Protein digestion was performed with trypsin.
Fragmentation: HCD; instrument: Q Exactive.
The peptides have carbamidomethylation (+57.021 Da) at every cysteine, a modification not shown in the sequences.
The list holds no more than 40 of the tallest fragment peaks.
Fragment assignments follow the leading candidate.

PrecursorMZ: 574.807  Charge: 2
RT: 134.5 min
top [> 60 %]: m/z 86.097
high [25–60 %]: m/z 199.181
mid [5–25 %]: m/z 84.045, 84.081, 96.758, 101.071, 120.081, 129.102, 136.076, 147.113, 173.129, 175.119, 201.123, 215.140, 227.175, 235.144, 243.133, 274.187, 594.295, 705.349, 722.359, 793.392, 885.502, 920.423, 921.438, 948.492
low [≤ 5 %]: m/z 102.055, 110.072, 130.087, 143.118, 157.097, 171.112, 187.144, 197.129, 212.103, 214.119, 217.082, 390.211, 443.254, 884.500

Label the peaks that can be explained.
y1 +R 175.119, y3 +SQ 390.211, y5 +GF 594.295, y6 +Q 722.359, y7 +A 793.392, b2 +EL 243.133, a1 102.055, a2 215.140, immonium E-H2O 84.045, immonium L/I 86.097, immonium Q 101.071, immonium F 120.081

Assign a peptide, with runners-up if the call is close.
ELLAQGFSQR - 99%

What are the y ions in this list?
y1, y3, y5, y6 and y7.

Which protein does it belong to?
Eukaryotic translation initiation factor 3 subunit C (TRIADDRAFT_57236, B3RYW2, Trichoplax adhaerens), residues 607 to 616.

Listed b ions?
b2.